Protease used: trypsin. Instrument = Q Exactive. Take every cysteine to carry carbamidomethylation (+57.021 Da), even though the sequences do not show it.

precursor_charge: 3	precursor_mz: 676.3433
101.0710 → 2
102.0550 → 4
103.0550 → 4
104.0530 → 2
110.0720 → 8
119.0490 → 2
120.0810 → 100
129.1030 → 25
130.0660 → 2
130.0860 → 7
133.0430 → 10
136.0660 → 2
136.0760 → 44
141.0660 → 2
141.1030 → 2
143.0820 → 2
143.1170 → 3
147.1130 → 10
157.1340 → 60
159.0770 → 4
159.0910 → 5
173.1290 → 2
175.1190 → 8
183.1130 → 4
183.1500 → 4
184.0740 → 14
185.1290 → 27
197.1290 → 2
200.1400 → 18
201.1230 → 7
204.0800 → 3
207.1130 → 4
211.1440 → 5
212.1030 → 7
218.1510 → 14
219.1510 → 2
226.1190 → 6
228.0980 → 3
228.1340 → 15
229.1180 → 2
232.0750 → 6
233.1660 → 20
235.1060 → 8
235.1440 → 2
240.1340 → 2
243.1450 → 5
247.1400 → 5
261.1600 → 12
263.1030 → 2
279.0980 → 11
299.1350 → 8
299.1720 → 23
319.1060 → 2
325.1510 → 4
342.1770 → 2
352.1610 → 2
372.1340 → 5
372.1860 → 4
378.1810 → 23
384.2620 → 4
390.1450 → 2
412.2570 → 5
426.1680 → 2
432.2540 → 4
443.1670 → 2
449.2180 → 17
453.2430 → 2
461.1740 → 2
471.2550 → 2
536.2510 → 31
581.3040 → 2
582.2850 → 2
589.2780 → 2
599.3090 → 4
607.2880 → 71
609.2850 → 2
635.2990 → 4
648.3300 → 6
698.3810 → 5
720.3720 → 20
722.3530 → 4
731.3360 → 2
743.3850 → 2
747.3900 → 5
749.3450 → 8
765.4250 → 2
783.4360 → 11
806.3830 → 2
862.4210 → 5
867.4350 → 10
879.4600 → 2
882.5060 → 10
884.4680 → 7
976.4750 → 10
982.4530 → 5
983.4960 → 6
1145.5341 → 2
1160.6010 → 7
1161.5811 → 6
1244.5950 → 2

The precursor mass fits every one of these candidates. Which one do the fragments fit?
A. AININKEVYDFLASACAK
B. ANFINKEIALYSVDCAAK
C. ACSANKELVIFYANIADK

Candidate A: AININKEVYDFLASACAK. b and y ions matched: 16 for A, 3 for B and 5 for C.

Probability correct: 0.99
What each peak is: 102.0550 Imm-E; 120.0810 Imm-F; 129.1030 y(1)-H2O; 130.0860 y(1)-NH3; 133.0430 Imm-C(cam); 136.0760 Imm-Y; 141.0660 internal AS-H2O; 147.1130 y(1); 157.1340 a(2); 159.0770 internal AS; 185.1290 b(2); 200.1400 y(2)-H2O; 201.1230 y(2)-NH3; 204.0800 internal AC-CO; 218.1510 y(2); 228.1340 internal IN; 229.1180 internal EV; 232.0750 internal AC; 233.1660 internal FL-CO; 235.1060 internal DF-CO; 243.1450 internal NK; 261.1600 internal FL; 263.1030 internal DF; 279.0980 internal YD; 299.1720 b(3); 319.1060 internal SAC; 342.1770 internal NIN; 372.1860 internal NKE; 378.1810 y(3); 384.2620 a(4); 390.1450 internal ASAC; 412.2570 b(4); 426.1680 internal YDF; 449.2180 y(4); 471.2550 internal NKEV; 536.2510 y(5); 589.2780 y(6)-H2O; 607.2880 y(6); 720.3720 y(7); 765.4250 b(7)-H2O; 783.4360 b(7); 867.4350 y(8); 882.5060 b(8); 1145.5341 y(10); 1160.6010 b(10); 1244.5950 y(11)